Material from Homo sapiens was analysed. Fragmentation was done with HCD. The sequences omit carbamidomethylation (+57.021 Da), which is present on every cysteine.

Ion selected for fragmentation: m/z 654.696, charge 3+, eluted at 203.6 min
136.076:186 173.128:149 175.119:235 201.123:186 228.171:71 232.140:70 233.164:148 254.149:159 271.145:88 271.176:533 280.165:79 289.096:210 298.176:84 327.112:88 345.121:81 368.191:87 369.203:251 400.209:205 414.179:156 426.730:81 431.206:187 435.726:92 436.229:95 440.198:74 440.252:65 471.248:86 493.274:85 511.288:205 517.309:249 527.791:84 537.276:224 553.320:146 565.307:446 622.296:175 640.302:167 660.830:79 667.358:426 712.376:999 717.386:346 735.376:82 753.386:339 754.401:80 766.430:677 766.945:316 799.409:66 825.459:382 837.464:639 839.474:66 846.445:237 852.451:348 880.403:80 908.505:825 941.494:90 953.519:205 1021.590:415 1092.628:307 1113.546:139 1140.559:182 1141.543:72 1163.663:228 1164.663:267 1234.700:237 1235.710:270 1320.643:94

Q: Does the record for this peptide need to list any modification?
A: Yes. To report: carbamylation on the N-terminus.

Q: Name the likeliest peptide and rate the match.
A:
* [Carbamyl]-VKCPSIAAAIAAVNALHGR: firm, 99%

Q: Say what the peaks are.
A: 173.128: int. SI-CO | 175.119: y1 | 201.123: int. SI | 232.140: y2 | 254.149: b2-NH3 | 271.176: b2 | 280.165: int. PSI-H2O | 298.176: int. PSI | 327.112: int. CPS-H2O | 345.121: int. CPS | 369.203: y3 | 400.209: b7^2 | 414.179: b3-NH3 | 431.206: b3 | 435.726: b8^2 | 436.229: int. NALH | 440.252: int. PSIAA | 471.248: b9^2 | 511.288: int. PSIAAA | 527.791: b10^2 | 553.320: y5 | 667.358: y6 | 766.430: y7 | 799.409: b7 | 837.464: y8 | 846.445: y17^2 | 852.451: b8-H2O | 908.505: y9 | 941.494: b9 | 1021.590: y10 | 1092.628: y11 | 1163.663: y12 | 1164.663: y12+i | 1234.700: y13 | 1235.710: y13+i
Probably mixed in: HTQATTLVCQIFGGYLR, 3+, precursor 655.67. Ions: 565.307: y5 | 640.302: b6 | 712.376: y6 | 753.386: b7 | 825.459: y7 | 953.519: y8 | 1113.546: y9